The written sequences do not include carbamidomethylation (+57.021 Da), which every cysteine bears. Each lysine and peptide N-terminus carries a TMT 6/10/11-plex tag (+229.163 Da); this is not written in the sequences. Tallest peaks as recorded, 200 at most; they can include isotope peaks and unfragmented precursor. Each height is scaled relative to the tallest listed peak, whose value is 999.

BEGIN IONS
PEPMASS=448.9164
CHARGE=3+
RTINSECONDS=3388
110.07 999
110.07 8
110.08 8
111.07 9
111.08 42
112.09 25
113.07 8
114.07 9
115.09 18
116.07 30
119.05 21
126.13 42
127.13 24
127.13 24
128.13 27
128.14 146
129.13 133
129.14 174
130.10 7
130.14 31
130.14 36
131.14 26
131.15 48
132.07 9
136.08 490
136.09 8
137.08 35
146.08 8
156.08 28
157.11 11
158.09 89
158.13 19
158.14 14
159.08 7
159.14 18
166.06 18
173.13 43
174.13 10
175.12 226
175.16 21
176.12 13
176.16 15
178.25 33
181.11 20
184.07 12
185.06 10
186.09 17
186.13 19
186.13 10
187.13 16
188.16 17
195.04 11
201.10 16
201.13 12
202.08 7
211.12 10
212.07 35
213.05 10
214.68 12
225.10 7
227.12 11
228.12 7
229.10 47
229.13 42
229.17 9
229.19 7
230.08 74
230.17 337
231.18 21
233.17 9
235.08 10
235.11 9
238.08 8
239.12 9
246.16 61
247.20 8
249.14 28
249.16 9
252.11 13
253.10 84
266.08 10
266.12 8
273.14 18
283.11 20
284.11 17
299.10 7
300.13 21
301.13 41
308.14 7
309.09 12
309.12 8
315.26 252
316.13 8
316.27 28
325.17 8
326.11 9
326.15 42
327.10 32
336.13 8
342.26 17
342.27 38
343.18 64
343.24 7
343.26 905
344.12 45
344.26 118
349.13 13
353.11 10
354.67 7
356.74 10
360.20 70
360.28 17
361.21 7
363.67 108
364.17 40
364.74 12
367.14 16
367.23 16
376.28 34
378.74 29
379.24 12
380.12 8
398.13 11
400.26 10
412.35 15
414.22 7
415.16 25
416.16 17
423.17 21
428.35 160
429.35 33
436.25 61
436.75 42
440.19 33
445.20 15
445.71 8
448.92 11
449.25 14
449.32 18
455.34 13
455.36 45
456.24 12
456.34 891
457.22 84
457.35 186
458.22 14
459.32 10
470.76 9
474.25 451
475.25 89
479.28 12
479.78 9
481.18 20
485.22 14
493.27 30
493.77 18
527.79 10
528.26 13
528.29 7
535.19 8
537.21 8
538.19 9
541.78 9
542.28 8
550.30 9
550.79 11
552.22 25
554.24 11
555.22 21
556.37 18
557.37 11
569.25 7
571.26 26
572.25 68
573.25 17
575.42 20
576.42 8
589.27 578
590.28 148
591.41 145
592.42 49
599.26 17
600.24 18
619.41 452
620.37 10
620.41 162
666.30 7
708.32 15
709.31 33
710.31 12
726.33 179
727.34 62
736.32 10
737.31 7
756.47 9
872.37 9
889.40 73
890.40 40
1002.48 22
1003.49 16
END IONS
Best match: LIYHDNNAR
Certainty: firm
Modified residues: only the fixed ones; Elemental formula: C56[13C]4H94N17[15N]O17; From protein: Molybdopterin oxidoreductase (Dhaf_1956, B8FR81); Organism: Desulfitobacterium hafniense; Residues whose order the peaks leave open: none
Peaks accounted for: H immonium = 110.07 | b1 = 343.26 | b2 = 456.34 | y5 = 589.27 | Y immonium = 136.08 | b3 = 619.41 | y4 = 474.25 | cleaved tag = 230.17 | a1 = 315.26 | y1 = 175.12 | b2 13C = 457.35 | y6 = 726.33 | reporter ion = 129.14 | b3 13C = 620.41 | a2 = 428.35 | y5 13C = 590.28 | reporter ion = 128.14 | a3 = 591.41 | reporter ion = 129.13 | b1 13C = 344.26 | y6++ = 363.67 | y4 13C = 475.25 | y1-NH3 = 158.09 | HD internal = 253.10 | y4-NH3 = 457.22 | DN internal = 230.08 | y7 = 889.40 | y3 = 360.20 | y5-NH3 = 572.25 | y3-NH3 = 343.18 | y6 13C = 727.34 | b5++ = 436.25 | y2 = 246.16 | a3 13C = 592.42 | reporter ion = 131.15 | NN internal = 229.10 | DNN internal = 344.12 | reporter ion = 126.13 | b5++ 13C = 436.75 | y2-NH3 = 229.13 | YH internal = 301.13 | y7 13C = 890.40 | y6++ 13C = 364.17 | reporter ion = 130.14 | Y immonium 13C = 137.08 | a2 13C = 429.35 | y6-NH3 = 709.31 | reporter ion = 130.14 | b6++ = 493.27 | b4++ = 378.74 | a1 13C = 316.27 | reporter ion = 128.13 | y5-H2O = 571.26 | reporter ion = 131.14 | DNNA internal = 415.16 | R-NH3 immonium = 112.09 | reporter ion = 127.13 | reporter ion = 127.13 | y8 = 1002.48 | cleaved tag 13C = 231.18 | NNA internal = 300.13 | HDNN internal = 481.18 | YH-CO internal = 273.14 | b6++ 13C = 493.77 | YHD internal = 416.16 | NA internal = 186.09 | y5-NH3 13C = 573.25 | NN-CO internal = 201.10 | y8 13C = 1003.49 | HDN internal = 367.14 | y7++ = 445.20 | y6-H2O = 708.32 | y4-NH3 13C = 458.22 | prec+++ 13C = 449.25 | y1 13C = 176.12 | b4++ 13C = 379.24 | y6-NH3 13C = 710.31 | y4-H2O = 456.24 | prec+++ = 448.92 | y1-H2O = 157.11 | b7++ 13C = 550.79 | b7++ = 550.30 | y7-NH3 = 872.37 | b7-NH3++ = 541.78 | b4 = 756.47 | b7-NH3++ 13C = 542.28 | y7++ 13C = 445.71 | y6-H2O++ = 354.67 | HD-CO internal = 225.10 | y3 13C = 361.21 | DN-CO internal = 202.08 | IYH internal = 414.22

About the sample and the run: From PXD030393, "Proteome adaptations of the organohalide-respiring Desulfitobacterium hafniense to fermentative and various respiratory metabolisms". Source species: Desulfitobacterium hafniense DCB-2. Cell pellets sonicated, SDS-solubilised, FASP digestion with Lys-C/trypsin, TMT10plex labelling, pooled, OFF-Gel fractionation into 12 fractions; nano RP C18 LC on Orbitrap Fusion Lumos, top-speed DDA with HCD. Experimental condition: strain: DCB-2; material: cells; extract: OFF-Gel peptide fraction; fraction: 09. Protein digestion was performed with trypsin. Spectra were recorded on Orbitrap Fusion Lumos using HCD fragmentation.